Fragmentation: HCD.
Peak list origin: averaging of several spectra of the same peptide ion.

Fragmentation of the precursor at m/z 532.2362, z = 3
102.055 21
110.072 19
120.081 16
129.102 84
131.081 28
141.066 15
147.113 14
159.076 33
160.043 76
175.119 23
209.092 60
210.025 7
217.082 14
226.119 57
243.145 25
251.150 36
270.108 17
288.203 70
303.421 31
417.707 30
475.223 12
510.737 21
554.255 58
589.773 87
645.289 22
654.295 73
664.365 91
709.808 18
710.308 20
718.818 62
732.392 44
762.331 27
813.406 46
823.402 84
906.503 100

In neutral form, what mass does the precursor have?
Neutral mass = 3 × (m/z − 1.00728) = 1593.687 Da.

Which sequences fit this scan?
- ASEEASADSEEASRR, 99%

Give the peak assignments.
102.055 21 imm E
110.072 19 ?
120.081 16 ?
129.102 84 ?
131.081 28 a2
141.066 15 b2-H2O
147.113 14 ?
159.076 33 b2
160.043 76 ?
175.119 23 y1
209.092 60 ?
210.025 7 ?
217.082 14 ?
226.119 57 ?
243.145 25 ?
251.150 36 ?
270.108 17 b3-H2O
288.203 70 ?
303.421 31 ?
417.707 30 y7^2
475.223 12 y8^2
510.737 21 y9^2
554.255 58 y10^2
589.773 87 y11^2
645.289 22 y12-H2O^2
654.295 73 y12^2
664.365 91 ?
709.808 18 y13-H2O^2
710.308 20 y13-NH3^2
718.818 62 y13^2
732.392 44 ?
762.331 27 y14^2
813.406 46 ?
823.402 84 ?
906.503 100 ?